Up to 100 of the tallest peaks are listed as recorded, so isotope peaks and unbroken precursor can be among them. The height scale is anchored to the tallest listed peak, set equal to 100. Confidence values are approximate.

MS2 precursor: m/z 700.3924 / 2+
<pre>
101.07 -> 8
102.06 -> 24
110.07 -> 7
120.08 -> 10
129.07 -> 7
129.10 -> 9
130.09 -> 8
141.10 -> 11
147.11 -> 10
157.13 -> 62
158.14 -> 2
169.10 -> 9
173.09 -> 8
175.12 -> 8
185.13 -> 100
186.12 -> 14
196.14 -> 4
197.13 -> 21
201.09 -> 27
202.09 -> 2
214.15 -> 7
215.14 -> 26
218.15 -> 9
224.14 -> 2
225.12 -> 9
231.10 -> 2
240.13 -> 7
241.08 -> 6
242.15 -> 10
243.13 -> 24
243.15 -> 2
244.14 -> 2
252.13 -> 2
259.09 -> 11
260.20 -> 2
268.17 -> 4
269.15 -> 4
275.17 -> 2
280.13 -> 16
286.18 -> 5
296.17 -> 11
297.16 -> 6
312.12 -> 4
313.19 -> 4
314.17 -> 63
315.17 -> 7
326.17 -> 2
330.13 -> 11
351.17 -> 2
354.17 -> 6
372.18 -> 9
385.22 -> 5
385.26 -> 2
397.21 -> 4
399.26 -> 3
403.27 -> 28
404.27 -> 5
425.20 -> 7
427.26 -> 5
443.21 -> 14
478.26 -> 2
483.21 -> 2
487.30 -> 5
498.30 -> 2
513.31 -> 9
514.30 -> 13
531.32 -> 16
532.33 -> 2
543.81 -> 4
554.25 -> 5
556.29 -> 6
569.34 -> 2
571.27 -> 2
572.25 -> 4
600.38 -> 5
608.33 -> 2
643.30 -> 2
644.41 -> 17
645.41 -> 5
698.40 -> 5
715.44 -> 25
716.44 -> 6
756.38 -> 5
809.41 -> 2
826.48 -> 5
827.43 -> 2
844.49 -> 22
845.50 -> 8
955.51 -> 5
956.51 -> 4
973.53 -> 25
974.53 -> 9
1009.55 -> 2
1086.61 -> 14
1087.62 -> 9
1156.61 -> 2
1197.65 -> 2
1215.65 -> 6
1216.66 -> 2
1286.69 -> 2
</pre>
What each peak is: 147.11 y1 +K; 218.15 y2 +A; 403.27 y3 +K(cam); 531.32 y4 +Q; 644.41 y5 +L; 715.44 y6 +A; 844.49 y7 +E; 973.53 y8 +E; 1086.61 y9 +L; 543.81 y9^2; 1215.65 y10 +E; 608.33 y10^2; 1286.69 y11 +A; 185.13 b2 +LA; 314.17 b3 +E; 427.26 b4 +L; 556.29 b5 +E; 756.38 b7 +EA; 129.10 y1-18; 130.09 y1-17; 513.31 y4-18; 514.30 y4-17; 826.48 y7-18; 955.51 y8-18; 478.26 y8-18^2; 1197.65 y10-18; 157.13 a2; 286.18 a3; 399.26 a4; 173.09 int(AE-28); 201.09 int(AE); 214.15 int(LQ-28); 215.14 int(EL-28); 225.12 int(EL-18); 231.10 int(EE-28); 241.08 int(EE-18); 242.15 int(LQ); 243.13 int(EL); 259.09 int(EE); 312.12 int(EEA-18); 313.19 int(ALQ); 330.13 int(EEA); 354.17 int(ELE-18); 372.18 int(ELE); 385.22 int(QK(cam)A); 443.21 int(AELE); 101.07 immonium Q; 102.06 immonium E; 158.14 a2 isotope; 202.09 int(AE) isotope; 243.15 int(LQ) isotope; 244.14 int(EL) isotope; 315.17 b3 isotope; 404.27 y3 isotope; 532.33 y4 isotope; 645.41 y5 isotope; 716.44 y6 isotope; 845.50 y7 isotope; 956.51 y8-18 isotope; 974.53 y8 isotope; 1087.62 y9 isotope; 1216.66 y10 isotope
Top candidate: LAELEEALQK(cam)AK
Estimated probability: 75%
Measured neutral mass: 1398.770 Da

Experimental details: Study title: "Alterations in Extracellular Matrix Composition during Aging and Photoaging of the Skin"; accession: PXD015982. In terms of species, the sample is from Homo sapiens. The sample: material: skin, inner arm (sun-protected). Peptides were generated by digestion with trypsin. Instrument: LTQ Orbitrap Velos.